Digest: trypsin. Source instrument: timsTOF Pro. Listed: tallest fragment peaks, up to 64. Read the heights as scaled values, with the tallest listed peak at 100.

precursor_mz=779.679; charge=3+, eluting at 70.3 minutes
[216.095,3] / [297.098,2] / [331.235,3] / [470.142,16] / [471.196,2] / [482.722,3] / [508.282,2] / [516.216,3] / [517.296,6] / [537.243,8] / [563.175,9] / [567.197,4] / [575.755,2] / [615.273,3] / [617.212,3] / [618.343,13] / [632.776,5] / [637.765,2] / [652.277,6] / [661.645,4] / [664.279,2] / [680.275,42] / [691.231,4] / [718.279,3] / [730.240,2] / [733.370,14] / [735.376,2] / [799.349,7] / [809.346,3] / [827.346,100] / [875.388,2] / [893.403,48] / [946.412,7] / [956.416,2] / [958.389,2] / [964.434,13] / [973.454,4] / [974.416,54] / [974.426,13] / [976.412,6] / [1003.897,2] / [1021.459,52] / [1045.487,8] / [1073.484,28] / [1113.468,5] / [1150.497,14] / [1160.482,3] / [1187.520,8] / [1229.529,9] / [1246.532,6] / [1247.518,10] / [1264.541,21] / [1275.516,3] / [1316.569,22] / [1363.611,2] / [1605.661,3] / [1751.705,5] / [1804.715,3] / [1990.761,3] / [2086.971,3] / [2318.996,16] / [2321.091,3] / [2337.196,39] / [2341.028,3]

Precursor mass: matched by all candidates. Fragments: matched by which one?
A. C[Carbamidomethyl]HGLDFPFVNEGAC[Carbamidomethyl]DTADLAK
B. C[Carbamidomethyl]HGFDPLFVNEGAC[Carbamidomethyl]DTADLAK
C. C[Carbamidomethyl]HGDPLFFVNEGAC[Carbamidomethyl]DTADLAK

Answer: C

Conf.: 99%
Ions assigned: 331.235 -> y3+, 470.142 -> b4+, 482.722 -> y9++, 517.296 -> y5+, 537.243 -> b9++, 567.197 -> b5+, 575.755 -> y11++, 618.343 -> y6+, 632.776 -> y12++, 661.645 -> y18+++, 680.275 -> b6+, 733.370 -> y7+, 799.349 -> a7+, 809.346 -> b7-H2O+, 827.346 -> b7+, 875.388 -> y8-H2O+, 893.403 -> y8+, 956.416 -> b8-H2O+, 964.434 -> y9+, 974.416 -> b8+, 1003.897 -> b18++, 1021.459 -> y10+, 1045.487 -> a9+, 1073.484 -> b9+, 1150.497 -> y11+, 1187.520 -> b10+, 1246.532 -> y12-H2O+, 1247.518 -> y12-NH3+, 1264.541 -> y12+, 1316.569 -> b11+, 1363.611 -> y13+